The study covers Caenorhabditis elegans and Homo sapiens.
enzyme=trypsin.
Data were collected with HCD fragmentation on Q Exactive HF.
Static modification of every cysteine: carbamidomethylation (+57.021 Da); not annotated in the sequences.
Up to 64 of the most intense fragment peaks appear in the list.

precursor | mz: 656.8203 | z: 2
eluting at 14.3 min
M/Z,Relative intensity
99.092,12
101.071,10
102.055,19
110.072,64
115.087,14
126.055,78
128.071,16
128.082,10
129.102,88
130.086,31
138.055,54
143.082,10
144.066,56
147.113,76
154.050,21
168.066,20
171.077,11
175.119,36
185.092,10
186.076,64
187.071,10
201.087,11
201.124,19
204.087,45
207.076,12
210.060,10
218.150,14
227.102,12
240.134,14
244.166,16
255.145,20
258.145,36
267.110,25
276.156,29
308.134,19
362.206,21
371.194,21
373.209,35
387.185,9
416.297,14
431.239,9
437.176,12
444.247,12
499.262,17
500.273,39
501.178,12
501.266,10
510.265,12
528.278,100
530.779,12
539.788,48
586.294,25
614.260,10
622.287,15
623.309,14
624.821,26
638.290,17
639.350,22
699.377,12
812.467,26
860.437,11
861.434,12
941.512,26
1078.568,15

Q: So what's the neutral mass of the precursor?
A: By the relation M = (m/z − 1.00728) × 2, M is 1311.626 Da.

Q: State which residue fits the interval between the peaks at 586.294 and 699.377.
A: The gap comes to 113.083. The residue that fits is leucine or isoleucine (L/I), residue mass 113.084.

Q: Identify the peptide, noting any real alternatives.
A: SM(+15.99)HELISHGGTK - 99%

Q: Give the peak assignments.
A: 102.055 E immonium | 110.072 H immonium | 129.102 y1-H2O | 130.086 y1-NH3 | 147.113 y1 | 171.077 b2-CH4SO | 207.076 a2 | 308.134 b3-CH4SO | 362.206 y4 | 437.176 b4-CH4SO | 499.262 y5 | 501.178 b4 | 530.779 y10-H2O 2+ | 539.788 y10 2+ | 586.294 y6 | 614.260 b5 | 624.821 p-CH4SO 2+ | 699.377 y7 | 812.467 y8 | 941.512 y9 | 1078.568 y10

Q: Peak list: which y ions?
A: y1, y4, y5, y6, y7, y8, y9 and y10.

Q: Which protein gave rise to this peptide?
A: Mitotic chromosome and X-chromosome-associated protein mix-1 (mix-1, Q09591, Caenorhabditis elegans), residues 61 to 72.

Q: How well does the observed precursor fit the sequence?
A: Compared with the calculated m/z (656.8193), the error amounts to +1.5 ppm.

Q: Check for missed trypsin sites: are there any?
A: Missed sites: 0.